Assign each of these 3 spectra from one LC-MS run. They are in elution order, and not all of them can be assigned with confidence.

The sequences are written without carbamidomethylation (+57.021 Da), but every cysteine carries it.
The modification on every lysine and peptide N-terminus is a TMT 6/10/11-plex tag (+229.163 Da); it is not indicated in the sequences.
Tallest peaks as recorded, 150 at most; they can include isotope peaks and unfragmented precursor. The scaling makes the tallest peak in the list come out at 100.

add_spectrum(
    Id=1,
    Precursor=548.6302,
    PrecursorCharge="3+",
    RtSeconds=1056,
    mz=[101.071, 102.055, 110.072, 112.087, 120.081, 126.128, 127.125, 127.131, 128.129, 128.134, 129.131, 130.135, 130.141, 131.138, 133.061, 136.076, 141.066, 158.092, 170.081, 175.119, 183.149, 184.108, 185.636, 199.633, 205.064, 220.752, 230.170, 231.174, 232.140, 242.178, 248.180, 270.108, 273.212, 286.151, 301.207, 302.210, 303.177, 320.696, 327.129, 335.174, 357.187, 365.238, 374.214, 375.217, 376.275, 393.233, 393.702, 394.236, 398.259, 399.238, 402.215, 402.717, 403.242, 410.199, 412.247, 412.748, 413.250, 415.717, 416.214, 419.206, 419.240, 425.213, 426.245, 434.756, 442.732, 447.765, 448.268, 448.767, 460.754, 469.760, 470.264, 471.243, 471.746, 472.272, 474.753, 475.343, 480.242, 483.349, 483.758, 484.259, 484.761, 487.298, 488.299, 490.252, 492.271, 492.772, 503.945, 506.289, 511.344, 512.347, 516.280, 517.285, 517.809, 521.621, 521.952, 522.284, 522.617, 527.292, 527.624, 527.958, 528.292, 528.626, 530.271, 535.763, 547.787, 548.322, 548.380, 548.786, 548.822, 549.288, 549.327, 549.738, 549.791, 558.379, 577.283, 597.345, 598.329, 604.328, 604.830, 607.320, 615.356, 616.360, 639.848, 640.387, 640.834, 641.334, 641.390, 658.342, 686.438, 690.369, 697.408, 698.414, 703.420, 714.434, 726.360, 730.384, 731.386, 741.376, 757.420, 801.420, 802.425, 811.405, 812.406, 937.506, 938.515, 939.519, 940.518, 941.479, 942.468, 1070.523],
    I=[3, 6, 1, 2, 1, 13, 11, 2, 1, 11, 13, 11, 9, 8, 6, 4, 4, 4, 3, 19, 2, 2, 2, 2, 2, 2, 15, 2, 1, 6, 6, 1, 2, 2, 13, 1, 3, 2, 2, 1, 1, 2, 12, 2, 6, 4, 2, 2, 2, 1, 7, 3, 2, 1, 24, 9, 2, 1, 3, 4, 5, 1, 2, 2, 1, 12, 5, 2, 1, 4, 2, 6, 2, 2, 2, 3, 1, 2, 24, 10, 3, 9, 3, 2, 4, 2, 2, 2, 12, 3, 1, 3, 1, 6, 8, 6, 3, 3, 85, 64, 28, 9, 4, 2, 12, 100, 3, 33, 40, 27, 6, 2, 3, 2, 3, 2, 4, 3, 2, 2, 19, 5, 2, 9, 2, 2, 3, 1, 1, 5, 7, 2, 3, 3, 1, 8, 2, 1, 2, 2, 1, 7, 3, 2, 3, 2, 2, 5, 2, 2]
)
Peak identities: -
Plausible peptides: not identified

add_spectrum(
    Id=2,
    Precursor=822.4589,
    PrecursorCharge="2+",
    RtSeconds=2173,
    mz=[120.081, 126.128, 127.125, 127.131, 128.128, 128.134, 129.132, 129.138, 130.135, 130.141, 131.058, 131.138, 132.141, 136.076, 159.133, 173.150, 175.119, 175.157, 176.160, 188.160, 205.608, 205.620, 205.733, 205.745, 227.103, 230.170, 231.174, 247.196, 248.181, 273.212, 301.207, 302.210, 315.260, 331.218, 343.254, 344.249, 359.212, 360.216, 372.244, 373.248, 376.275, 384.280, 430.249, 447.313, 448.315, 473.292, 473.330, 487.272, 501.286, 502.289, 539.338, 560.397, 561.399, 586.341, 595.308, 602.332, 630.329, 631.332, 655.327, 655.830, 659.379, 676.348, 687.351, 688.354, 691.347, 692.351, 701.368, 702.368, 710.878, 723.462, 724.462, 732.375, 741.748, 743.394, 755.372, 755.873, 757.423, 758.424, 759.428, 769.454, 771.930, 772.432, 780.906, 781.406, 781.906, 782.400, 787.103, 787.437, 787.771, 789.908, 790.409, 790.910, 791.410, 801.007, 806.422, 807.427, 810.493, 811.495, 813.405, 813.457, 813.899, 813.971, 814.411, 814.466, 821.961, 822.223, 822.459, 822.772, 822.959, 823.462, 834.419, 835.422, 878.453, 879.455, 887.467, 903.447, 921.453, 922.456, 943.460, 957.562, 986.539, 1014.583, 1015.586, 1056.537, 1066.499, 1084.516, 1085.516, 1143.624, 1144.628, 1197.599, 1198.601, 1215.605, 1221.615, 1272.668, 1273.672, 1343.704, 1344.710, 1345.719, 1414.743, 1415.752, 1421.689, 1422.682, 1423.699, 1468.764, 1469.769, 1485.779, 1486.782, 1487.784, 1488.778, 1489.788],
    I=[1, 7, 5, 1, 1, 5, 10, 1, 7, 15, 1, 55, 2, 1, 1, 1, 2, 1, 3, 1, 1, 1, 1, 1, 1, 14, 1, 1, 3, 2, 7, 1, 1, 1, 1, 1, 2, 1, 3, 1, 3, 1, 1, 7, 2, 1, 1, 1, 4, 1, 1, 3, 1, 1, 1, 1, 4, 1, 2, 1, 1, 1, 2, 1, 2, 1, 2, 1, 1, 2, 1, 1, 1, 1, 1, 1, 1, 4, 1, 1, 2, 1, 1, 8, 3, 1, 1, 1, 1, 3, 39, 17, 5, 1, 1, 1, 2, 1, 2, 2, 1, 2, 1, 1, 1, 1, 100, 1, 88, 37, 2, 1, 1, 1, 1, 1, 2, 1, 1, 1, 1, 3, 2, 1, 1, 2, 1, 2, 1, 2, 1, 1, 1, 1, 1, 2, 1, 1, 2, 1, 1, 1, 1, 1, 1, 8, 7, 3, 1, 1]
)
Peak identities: -
Plausible peptides: unidentified

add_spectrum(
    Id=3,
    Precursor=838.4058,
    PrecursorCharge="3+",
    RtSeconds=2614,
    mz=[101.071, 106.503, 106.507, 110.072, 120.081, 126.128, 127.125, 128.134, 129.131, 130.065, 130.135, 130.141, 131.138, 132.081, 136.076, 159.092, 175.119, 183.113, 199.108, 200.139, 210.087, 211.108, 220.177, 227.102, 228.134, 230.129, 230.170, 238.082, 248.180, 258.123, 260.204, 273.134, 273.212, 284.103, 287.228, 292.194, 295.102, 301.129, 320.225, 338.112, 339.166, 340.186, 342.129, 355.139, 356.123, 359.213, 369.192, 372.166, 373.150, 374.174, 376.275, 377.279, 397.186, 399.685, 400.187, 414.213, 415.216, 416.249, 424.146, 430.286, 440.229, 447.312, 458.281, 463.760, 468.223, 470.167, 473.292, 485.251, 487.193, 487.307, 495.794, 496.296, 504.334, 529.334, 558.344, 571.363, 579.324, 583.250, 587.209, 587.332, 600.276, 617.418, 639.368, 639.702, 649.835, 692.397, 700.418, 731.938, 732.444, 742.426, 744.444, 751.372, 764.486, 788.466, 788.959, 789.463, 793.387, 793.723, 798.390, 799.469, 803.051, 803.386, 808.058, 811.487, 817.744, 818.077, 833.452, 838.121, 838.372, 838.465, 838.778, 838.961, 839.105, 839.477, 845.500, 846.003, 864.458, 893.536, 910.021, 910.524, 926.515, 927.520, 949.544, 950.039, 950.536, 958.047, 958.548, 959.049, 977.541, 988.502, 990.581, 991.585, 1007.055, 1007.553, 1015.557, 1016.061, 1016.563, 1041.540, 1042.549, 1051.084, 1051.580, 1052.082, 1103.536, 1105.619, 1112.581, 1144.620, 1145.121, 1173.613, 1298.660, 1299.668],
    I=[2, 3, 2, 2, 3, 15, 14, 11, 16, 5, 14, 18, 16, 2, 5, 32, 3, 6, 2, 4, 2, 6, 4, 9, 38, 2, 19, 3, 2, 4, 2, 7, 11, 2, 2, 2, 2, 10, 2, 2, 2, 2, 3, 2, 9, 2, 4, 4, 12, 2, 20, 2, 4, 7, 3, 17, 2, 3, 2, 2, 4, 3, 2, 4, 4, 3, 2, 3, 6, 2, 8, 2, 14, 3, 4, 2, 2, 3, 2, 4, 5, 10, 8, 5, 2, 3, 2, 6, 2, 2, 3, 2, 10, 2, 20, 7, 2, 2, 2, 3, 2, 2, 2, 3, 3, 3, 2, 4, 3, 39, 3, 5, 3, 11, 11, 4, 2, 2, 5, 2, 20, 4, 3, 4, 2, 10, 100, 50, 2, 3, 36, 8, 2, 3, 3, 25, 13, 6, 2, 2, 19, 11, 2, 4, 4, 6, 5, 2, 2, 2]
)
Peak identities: -
Plausible peptides: unassigned

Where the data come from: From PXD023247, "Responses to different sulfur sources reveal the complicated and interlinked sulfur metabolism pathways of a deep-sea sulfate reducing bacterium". The sample under study is from Oceanidesulfovibrio marinus. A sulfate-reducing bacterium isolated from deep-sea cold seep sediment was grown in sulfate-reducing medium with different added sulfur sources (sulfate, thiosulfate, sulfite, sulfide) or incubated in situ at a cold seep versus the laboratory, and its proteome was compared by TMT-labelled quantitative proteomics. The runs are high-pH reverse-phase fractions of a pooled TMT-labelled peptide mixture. The sample: run type: fraction series; strain: CS1; material: cells. Digestion protease: trypsin. The spectra come from Q Exactive Plus, and fragmentation was by HCD.